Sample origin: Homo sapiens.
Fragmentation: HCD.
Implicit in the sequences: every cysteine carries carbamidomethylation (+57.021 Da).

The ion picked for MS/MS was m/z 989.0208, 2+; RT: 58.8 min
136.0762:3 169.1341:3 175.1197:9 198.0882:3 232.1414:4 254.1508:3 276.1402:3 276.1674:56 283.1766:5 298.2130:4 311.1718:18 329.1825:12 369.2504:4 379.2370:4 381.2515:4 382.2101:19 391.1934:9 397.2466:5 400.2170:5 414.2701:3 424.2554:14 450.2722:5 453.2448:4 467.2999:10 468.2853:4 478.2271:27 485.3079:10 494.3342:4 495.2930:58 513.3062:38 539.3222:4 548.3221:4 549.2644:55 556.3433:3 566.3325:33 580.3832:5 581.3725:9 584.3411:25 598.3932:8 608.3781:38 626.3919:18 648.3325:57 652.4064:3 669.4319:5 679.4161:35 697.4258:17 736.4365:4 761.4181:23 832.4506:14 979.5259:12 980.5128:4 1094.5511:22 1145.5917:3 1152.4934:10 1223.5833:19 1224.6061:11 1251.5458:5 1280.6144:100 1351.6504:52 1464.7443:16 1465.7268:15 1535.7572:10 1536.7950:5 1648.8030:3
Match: GGTILAIAGEDFAIVASDTR (0.99)
Mods: none | Monoisotopic mass: 1976.0215 Da | Intensity explained: 77% | Bonds covered: 15 of 19 | Source protein: Proteasome subunit beta type-1 (PSMB1, P20618) | Protein positions: 37-56 | Order not shown by the fragments: G1-I4, L5-A6
Explained peaks:
175.1197	y(1) +R
276.1674	y(2) +T
391.1934	y(3) +D
478.2271	y(4) +S
549.2644	y(5) +A
648.3325	y(6) +V
761.4181	y(7) +I
832.4506	y(8) +A
979.5259	y(9) +F
1094.5511	y(10) +D
1223.5833	y(11) +E
1280.6144	y(12) +G
1351.6504	y(13) +A
1464.7443	y(14) +I
329.1825	b(4)
513.3062	b(6) +LA
626.3919	b(7) +I
697.4258	b(8) +A
1145.5917	b(12)
198.0882	b(3)-H2O
311.1718	b(4)-H2O
424.2554	b(5)-H2O
495.2930	b(6)-H2O
608.3781	b(7)-H2O
679.4161	b(8)-H2O
736.4365	b(9)-H2O
485.3079	a(6)
598.3932	a(7)
669.4319	a(8)
980.5128	precursor-NH3²⁺
298.2130	int. ILA
369.2504	int. LAIA